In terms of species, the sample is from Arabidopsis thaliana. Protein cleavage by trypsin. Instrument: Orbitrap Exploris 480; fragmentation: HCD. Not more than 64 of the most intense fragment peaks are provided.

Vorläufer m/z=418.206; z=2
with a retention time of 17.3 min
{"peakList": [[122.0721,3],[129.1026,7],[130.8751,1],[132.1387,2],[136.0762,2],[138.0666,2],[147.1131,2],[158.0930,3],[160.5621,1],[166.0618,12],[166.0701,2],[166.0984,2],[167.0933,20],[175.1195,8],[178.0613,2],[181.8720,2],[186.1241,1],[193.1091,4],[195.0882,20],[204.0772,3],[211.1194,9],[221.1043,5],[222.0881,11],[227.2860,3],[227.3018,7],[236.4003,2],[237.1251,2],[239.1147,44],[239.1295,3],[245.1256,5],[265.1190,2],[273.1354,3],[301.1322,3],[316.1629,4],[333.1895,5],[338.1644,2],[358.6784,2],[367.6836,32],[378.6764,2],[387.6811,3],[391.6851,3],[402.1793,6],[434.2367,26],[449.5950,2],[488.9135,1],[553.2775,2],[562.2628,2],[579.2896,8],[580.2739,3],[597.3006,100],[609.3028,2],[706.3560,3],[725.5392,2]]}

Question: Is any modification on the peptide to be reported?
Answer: No, none to report.

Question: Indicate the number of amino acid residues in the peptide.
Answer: Peptide length = 7 residues.

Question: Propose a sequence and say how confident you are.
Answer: THYTASR
Chance of being right: 0.99
Could also be: -

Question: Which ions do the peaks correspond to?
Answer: 136.0762 [imm(Y)]; 158.0930 [y1-NH3]; 175.1195 [y1]; 211.1194 [a2]; 221.1043 [b2-H2O]; 237.1251 [internal YT-CO]; 239.1147 [b2]; 245.1256 [y2-NH3]; 265.1190 [internal YT]; 273.1354 [internal HY-CO]; 301.1322 [internal HY]; 316.1629 [y3-NH3]; 333.1895 [y3]; 358.6784 [y6-H2O++]; 367.6836 [y6++]; 402.1793 [b3]; 434.2367 [y4]; 579.2896 [y5-H2O]; 580.2739 [y5-NH3]; 597.3006 [y5]

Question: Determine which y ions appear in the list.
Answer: y1, y3, y4, y5 and y6.

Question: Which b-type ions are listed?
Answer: b2 and b3.